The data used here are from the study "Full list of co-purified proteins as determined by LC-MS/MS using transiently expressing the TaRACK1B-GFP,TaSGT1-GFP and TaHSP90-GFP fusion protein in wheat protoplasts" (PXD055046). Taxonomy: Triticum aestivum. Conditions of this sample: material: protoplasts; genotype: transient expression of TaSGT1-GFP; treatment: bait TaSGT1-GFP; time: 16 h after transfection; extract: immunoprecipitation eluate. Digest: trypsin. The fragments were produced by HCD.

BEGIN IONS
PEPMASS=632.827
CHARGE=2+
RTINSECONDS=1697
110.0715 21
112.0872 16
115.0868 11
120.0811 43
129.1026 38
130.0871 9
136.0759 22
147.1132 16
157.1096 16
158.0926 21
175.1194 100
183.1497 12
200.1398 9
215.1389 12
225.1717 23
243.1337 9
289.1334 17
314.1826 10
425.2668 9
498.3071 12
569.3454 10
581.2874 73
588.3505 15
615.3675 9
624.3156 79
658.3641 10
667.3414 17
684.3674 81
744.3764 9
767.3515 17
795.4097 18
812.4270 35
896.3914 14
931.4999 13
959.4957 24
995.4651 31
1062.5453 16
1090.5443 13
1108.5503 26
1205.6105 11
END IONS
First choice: RIVEADQFMR 99%
Modified residues: none | Explained intensity: 73% | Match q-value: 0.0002 | Neutral mass: 1263.639 Da | Stretches of unproven order: none
Peak labels: 175.1194 (y1 +R), 581.2874 (y4 +QFM), 767.3515 (y6 +AD), 896.3914 (y7 +E), 995.4651 (y8 +V), 1108.5503 (y9 +I), 498.3071 (b4), 569.3454 (b5 +A), 684.3674 (b6 +D), 812.4270 (b7 +Q), 959.4957 (b8 +F), 1090.5443 (b9 +M), 157.1096 (y1-H2O), 158.0926 (y1-NH3), 289.1334 (y2-NH3), 667.3414 (b6-NH3), 795.4097 (b7-NH3), 931.4999 (a8), 1062.5453 (a9), 624.3156 (prec-NH3²⁺), 112.0872 (immonium R-NH3), 120.0811 (immonium F)